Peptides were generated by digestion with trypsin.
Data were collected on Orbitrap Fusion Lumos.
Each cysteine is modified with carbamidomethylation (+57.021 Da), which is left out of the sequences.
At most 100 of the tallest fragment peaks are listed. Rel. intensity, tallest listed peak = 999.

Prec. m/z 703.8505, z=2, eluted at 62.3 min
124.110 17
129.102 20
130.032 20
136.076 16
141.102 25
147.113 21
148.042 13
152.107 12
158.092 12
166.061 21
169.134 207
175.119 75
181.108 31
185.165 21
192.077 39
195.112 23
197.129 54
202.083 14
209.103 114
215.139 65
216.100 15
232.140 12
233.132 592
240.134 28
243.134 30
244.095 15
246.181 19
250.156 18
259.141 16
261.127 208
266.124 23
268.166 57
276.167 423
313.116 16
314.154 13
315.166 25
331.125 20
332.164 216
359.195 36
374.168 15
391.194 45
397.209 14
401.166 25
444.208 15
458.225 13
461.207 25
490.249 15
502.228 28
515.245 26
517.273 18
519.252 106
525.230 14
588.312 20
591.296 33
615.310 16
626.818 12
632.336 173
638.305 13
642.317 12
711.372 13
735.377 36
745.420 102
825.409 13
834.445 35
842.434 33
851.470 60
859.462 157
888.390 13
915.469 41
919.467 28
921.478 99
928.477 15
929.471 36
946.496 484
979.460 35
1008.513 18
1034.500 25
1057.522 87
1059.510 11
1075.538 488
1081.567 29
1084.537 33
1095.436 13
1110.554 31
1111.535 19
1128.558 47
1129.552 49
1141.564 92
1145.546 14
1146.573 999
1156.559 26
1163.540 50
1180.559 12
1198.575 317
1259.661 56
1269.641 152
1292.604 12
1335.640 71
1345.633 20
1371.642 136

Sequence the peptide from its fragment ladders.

From precursor m/z 703.8505 and charge 2+, the neutral mass comes to 1405.686 Da.

y-ion series, C-terminus onward, starting at 19.018 (water plus a proton):
y1 175.119: +156.101 = R
y2 276.167: +101.048 = T
y3 391.194: +115.027 = D
y4 519.252: +128.058 = Q
y5 632.336: +113.084 = L/I
y6 745.420: +113.084 = L/I
y7 859.462: +114.042 = N
y8 946.496: +87.034 = S
y9 1075.538: +129.042 = E
y10 1146.573: +71.035 = A
y11 1259.661: +113.088 = L/I
Taking the last y ion from MH+ leaves 147.03 = M(+15.99)

b series, read from the N-terminus, starting from a proton (1.007):
b2 261.127: +260.120 = possibly L/I + M(+15.99), or P + Y
b3 332.164: +71.037 = A
b4 461.207: +129.043 = E

Sequence matched: M[Oxidation]IAESNLLQDTR (theoretical mass 1405.687 Da). Telling L from I takes more than these masses.

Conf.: firm
Identified fragments: {"158.092": "y1-NH3", "175.119": "y1", "197.129": "b2-CH4SO", "202.083": "int(SN)", "233.132": "a2", "259.141": "y2-NH3", "261.127": "b2", "268.166": "b3-CH4SO", "276.167": "y2", "313.116": "int(ESN-H2O)", "314.154": "b3-H2O", "315.166": "int(SNL)", "331.125": "int(ESN)", "332.164": "b3", "374.168": "y3-NH3", "391.194": "y3", "397.209": "b4-CH4SO", "444.208": "int(ESNL)", "458.225": "int(LQDT)", "461.207": "b4", "502.228": "y4-NH3", "519.252": "y4", "615.310": "y5-NH3", "632.336": "y5", "711.372": "b7-CH4SO", "745.420": "y6", "842.434": "y7-NH3", "859.462": "y7", "928.477": "y8-H2O", "929.471": "y8-NH3", "946.496": "y8", "1057.522": "y9-H2O", "1075.538": "y9", "1128.558": "y10-H2O", "1129.552": "y10-NH3", "1146.573": "y10", "1259.661": "y11"}